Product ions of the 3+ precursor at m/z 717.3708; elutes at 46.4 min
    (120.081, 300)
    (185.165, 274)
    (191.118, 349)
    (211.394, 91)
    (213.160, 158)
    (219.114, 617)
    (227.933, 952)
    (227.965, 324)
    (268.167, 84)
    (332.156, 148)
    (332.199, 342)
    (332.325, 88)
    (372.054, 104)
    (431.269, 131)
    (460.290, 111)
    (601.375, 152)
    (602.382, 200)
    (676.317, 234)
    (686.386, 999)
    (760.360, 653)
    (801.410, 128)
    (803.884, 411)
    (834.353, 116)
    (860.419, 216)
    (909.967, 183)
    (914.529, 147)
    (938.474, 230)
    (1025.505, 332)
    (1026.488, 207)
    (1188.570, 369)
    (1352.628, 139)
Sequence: AFIVLSPAYYSHDPEALTR
Conf.: confident
Could also be: none found
Calculated mass: 2149.0844 Da; Error: +2.9 ppm; Matched intensity: 69%; Bonds covered: 12 of 18; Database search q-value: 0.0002; Source protein: medium-chain acyl-CoA ligase (Acsm5, A0AAX6R010); Organism: Heterocephalus glaber; Residues whose order the peaks leave open: A1-F2, P7-A8, P14-E15, A16-R19
Annotated peaks:
120.081	F immonium
185.165	internal IV-CO
191.118	a2+
213.160	internal IV
219.114	b2+
332.199	b3+
431.269	b4+
460.290	y4+
676.317	y11++
686.386	y6+
760.360	y13++
801.410	y7+
803.884	y14++
860.419	y15++
909.967	y16++
938.474	y8+
1025.505	y9+
1188.570	y10+

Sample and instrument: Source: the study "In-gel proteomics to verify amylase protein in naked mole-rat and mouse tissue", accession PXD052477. The study's record names Mus musculus and Heterocephalus glaber. Digestion of the proteins employed trypsin. Peptides were fragmented with HCD and the spectra were recorded on Orbitrap Exploris 480.